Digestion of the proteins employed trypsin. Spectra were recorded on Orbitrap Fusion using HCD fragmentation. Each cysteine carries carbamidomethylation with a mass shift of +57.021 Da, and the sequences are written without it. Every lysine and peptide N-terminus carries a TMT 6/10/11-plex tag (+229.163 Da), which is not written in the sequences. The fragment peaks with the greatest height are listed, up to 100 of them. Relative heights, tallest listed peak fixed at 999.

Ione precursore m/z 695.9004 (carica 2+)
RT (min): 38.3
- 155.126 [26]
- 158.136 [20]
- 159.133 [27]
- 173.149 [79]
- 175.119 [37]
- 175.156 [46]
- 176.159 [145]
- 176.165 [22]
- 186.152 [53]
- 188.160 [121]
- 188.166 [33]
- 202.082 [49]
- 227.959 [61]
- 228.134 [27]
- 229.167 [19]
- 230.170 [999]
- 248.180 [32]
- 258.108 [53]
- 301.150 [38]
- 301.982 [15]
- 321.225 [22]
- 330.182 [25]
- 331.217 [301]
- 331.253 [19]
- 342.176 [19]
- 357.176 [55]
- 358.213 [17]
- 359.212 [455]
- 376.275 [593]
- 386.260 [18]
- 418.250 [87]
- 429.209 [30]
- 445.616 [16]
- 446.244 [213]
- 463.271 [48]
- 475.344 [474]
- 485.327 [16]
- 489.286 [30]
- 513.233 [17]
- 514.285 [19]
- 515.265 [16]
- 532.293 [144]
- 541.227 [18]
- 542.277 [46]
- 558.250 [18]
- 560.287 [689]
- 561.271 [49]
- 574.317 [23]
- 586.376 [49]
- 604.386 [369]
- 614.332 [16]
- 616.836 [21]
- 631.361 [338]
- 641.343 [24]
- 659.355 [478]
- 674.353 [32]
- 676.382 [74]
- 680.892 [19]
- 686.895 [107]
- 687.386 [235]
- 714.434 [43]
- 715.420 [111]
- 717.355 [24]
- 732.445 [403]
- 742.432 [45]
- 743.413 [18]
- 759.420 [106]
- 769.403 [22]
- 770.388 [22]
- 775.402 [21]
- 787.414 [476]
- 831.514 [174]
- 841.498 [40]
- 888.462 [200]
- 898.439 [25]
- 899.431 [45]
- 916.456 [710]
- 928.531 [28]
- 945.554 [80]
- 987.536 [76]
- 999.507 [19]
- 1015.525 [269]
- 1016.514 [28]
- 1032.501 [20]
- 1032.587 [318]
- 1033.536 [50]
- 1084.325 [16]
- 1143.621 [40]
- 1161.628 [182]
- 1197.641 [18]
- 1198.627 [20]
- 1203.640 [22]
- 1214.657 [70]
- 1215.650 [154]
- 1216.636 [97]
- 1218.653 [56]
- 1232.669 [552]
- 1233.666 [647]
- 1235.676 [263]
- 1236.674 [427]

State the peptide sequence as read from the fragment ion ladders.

The precursor m/z of 695.9004 at charge 2+ translates to a neutral mass of 1389.786 Da.

y-ion series, C-terminus onward, starting at 19.018 (water plus a proton):
y1 376.275: +357.257 = K(+229.16)
y2 475.344: +99.069 = V
y3 604.386: +129.042 = E
y4 732.445: +128.059 = Q
y5 831.514: +99.069 = V
y6 945.554: +114.040 = N
y7 1032.587: +87.033 = S
Taking the last y ion from MH+ leaves 358.21 = E with the terminal +229.16

We read the b series from the N-terminus, starting from a proton (1.007):
b1 359.212: +358.205 = E with the terminal +229.16
b2 446.244: +87.032 = S
b3 560.287: +114.043 = N
b4 659.355: +99.068 = V
b5 787.414: +128.059 = Q
b6 916.456: +129.042 = E
b7 1015.525: +99.069 = V
From: last b ion; to: whole peptide (MH+ - H2O); difference: 357.26 = K(+229.16)

The peptide ESNVQEVK is the match, with a theoretical mass of 1389.787 Da.

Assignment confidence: confident, 99%
Matched peaks:
int(SN): 202.08
int(VQ): 228.13
cleaved tag: 230.17
int(QE): 258.11
int(SNV): 301.15
a1+: 331.22
int(NVQ): 342.18
int(VQE): 357.18
y4-NH3++: 358.21
b1+: 359.21
y1+: 376.28
a2+: 418.25
int(SNVQ): 429.21
b2+: 446.24
y2+: 475.34
a3+: 532.29
b3-H2O+: 542.28
b3+: 560.29
y3-H2O+: 586.38
y3+: 604.39
a4+: 631.36
b4-H2O+: 641.34
b4+: 659.36
precursor-H2O++: 686.90
precursor-NH3++: 687.39
y4-H2O+: 714.43
y4-NH3+: 715.42
y4+: 732.45
a5+: 759.42
b5-H2O+: 769.40
b5-NH3+: 770.39
b5+: 787.41
y5+: 831.51
a6+: 888.46
b6-H2O+: 898.44
b6-NH3+: 899.43
b6+: 916.46
y6-NH3+: 928.53
y6+: 945.55
a7+: 987.54
b7+: 1015.53
y7+: 1032.59